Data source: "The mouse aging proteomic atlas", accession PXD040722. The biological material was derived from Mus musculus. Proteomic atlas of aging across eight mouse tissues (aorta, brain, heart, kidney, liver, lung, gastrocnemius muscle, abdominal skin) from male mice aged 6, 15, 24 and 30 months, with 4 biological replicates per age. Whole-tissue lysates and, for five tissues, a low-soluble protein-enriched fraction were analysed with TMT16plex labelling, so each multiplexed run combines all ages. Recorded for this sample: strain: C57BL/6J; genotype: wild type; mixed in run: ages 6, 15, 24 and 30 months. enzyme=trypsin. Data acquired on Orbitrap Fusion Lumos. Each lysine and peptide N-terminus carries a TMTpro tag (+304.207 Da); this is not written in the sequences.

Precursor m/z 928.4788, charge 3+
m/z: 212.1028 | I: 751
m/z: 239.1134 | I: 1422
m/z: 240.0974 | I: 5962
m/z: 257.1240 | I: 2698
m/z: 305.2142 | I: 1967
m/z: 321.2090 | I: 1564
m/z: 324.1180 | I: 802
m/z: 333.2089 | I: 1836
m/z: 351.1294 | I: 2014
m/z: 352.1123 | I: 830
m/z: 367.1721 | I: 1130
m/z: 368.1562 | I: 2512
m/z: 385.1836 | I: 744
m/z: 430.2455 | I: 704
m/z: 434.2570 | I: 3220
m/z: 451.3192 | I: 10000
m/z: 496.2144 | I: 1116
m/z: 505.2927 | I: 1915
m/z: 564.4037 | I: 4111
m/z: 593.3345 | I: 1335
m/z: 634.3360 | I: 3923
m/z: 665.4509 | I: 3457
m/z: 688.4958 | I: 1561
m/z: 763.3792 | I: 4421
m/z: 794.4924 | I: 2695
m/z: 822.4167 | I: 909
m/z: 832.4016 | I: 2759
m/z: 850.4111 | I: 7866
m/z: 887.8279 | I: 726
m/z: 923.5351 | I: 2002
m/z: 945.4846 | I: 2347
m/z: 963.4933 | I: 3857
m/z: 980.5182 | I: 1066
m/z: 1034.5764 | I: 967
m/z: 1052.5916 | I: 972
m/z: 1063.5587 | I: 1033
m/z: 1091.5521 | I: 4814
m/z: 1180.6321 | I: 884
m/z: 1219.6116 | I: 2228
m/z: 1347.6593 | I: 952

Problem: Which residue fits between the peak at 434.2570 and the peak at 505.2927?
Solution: Delta = 71.0357; match: alanine (A) (residue mass 71.0371).

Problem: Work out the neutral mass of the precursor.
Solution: 2782.415 Da, the result of (m/z minus 1.00728) times 3.

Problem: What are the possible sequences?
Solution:
1. EAEESLQQQQQEQEETLK (near certain)

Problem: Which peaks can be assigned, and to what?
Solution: 257.1240 = internal QQ; 305.2142 = cleaved tag; 385.1836 = internal QQQ; 434.2570 = b1; 451.3192 = y1; 505.2927 = b2; 564.4037 = y2; 634.3360 = b3; 665.4509 = y3; 763.3792 = b4; 794.4924 = y4; 822.4167 = a5; 832.4016 = b5-H2O; 850.4111 = b5; 923.5351 = y5; 945.4846 = b6-H2O; 963.4933 = b6; 1034.5764 = y6-NH3; 1063.5587 = a7; 1091.5521 = b7; 1180.6321 = y7; 1219.6116 = b8; 1347.6593 = b9

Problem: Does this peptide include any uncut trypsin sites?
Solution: No missed cleavages.

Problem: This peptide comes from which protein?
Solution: GRIP1-associated protein 1 (Gripap1, Q8VD04), residues 496 to 513.

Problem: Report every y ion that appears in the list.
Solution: y1, y2, y3, y4, y5 and y7.

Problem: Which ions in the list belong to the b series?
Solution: b1, b2, b3, b4, b5, b6, b7, b8 and b9.